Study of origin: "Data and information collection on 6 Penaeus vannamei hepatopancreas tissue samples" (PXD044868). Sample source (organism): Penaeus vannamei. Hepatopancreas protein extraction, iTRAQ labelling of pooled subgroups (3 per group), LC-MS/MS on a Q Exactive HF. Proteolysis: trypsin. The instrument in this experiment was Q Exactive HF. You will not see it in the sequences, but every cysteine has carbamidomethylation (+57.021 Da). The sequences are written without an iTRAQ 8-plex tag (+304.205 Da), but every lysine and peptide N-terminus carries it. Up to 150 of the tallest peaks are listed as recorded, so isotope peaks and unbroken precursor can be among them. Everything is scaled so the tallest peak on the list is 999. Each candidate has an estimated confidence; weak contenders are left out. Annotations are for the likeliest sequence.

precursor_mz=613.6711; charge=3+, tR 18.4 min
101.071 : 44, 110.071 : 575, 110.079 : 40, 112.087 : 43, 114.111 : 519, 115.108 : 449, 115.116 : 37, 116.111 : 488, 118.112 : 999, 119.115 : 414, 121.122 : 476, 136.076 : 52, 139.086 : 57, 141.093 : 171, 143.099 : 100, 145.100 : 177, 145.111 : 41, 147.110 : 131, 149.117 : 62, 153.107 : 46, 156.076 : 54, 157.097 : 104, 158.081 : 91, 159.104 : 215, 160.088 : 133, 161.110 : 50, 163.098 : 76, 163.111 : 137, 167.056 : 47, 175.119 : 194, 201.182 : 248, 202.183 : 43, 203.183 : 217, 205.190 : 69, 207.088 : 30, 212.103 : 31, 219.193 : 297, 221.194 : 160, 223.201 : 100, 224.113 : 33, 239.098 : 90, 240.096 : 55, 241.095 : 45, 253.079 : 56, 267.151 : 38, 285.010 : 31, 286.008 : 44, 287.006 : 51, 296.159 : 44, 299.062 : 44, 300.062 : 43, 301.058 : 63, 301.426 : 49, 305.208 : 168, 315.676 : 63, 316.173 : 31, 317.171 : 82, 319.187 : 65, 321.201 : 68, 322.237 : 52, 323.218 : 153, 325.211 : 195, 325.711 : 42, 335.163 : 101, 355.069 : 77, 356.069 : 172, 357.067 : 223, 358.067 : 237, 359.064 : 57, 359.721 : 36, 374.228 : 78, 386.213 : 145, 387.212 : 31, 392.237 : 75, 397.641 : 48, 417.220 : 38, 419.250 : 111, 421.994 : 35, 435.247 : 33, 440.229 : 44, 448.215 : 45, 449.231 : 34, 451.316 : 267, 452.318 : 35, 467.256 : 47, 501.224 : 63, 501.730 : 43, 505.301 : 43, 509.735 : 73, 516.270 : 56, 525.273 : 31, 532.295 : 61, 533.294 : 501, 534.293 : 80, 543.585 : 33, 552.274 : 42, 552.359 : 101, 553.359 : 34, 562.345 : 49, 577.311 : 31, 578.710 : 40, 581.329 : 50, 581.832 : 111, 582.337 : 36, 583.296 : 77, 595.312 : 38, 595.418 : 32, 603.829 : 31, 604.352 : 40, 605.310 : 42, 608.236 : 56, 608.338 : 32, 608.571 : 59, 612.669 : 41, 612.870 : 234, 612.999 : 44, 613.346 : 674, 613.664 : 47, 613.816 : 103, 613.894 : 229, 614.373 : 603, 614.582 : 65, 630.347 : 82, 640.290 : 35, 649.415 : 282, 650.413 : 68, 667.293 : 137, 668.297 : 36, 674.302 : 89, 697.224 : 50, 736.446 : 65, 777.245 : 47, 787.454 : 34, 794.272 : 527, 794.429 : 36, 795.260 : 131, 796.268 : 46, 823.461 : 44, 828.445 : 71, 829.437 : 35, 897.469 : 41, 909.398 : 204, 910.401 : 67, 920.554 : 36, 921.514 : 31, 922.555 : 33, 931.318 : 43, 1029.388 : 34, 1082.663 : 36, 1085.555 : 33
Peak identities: y(1)+ = 451.316; y(2)+ = 552.359; y(3)+ = 649.415; y(3)++ = 325.211; y(4)+ = 736.446; b(1)+ = 419.250; b(2)+ = 533.294; b(3)+ = 630.347; b(5)+ = 828.445; y(4)-H2O++ = 359.721; b(2)-NH3+ = 516.270; b(6)-H2O+ = 897.469; b(8)-H2O+ = 1085.555; a(2)+ = 505.301; cleaved tag = 305.208; reporter = 114.111; reporter = 115.108; reporter = 115.116; reporter = 116.111; reporter = 118.112; reporter = 119.115; reporter = 121.122; y(3)++ 13C = 325.711; y(1)+ 13C = 452.318; b(2)+ 13C = 534.293; y(2)+ 13C = 553.359; y(3)+ 13C = 650.413
Proposed sequence: NNPPTSTSSPTK
P(correct): 0.99
Mods: only the fixed ones
Elemental formula: C64[13C]14H131N21[15N]2O27
Monoisotopic mass: 1837.9995 Da
Error: -4.4 ppm
Matched intensity: 33%
Bonds covered: 8 of 11
From protein: VWFA domain-containing protein (C7M84_015310, A0A423SR26)
Stretches of unproven order: P4-T5, S6-S8